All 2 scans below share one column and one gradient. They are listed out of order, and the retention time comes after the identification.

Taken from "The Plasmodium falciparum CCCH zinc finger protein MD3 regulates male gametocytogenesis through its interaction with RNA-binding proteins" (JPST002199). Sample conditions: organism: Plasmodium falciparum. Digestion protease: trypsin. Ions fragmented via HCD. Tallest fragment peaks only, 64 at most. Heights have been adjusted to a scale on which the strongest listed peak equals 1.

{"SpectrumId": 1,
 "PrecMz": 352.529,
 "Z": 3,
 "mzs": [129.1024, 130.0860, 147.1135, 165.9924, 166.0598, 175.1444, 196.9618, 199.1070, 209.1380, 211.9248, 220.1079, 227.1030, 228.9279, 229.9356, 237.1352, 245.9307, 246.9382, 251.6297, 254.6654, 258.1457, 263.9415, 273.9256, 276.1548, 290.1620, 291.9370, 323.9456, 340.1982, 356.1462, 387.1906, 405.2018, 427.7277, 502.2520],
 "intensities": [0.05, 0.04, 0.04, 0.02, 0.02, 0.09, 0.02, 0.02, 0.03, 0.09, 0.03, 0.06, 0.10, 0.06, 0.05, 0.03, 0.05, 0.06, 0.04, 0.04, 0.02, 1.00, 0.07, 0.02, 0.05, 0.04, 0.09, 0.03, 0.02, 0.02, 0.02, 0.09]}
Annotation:
y(1) +K	147.1135
y(2) +E	276.1548
y(3) +E	405.2018
y(4) +P	502.2520
y(4) 2+	251.6297
b(2) +KE	258.1457
y(1)-H2O	129.1024
y(1)-NH3	130.0860
y(3)-H2O	387.1906
Possible peptides:
* KEAPKPEEK (prob. 0.99)
Retention time: 18.1 min

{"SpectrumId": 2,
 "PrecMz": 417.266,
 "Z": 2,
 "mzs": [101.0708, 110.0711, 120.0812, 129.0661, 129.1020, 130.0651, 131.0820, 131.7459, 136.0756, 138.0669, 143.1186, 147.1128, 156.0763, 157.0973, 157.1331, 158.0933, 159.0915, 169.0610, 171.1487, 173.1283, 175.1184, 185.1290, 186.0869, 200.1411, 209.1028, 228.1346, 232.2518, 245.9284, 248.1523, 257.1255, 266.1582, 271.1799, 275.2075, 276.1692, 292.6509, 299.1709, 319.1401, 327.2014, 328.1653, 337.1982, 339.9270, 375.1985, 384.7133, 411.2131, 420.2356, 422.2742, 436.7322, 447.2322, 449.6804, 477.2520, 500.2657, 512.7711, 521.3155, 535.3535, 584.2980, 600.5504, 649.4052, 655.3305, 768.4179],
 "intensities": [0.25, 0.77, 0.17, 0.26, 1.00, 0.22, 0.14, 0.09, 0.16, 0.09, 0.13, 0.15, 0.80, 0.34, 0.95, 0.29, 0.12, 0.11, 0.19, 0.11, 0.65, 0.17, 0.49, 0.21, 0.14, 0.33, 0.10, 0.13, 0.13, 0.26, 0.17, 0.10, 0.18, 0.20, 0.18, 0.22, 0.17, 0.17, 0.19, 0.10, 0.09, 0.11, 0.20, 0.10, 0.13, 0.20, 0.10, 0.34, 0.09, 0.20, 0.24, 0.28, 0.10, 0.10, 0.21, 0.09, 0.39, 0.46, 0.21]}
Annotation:
y(1) +K	147.1128
y(2) +K	275.2075
y(3) +F	422.2742
y(4) +I	535.3535
y(5) +N	649.4052
b(2) +AL	185.1290
b(3) +N	299.1709
y(1)-H2O	129.1020
a(2)	157.1331
a(3)	271.1799
immonium F	120.0812
Possible peptides:
* ALNIFKK (prob. 0.90)
Retention time: 24.8 min